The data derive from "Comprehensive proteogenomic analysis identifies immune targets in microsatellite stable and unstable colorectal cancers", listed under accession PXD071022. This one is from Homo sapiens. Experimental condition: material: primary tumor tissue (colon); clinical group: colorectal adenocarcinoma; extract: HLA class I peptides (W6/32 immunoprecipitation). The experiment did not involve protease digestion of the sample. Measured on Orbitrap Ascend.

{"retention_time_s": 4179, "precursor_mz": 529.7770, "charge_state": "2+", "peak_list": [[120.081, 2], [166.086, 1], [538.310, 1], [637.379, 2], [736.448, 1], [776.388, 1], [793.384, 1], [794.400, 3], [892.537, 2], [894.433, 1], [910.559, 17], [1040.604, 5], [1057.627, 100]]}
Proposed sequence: RPMPGPSAVF [60%]
Matched peaks: [(166.086, "y1"), (794.400, "b8"), (776.388, "b8-H2O"), (120.081, "immonium F")]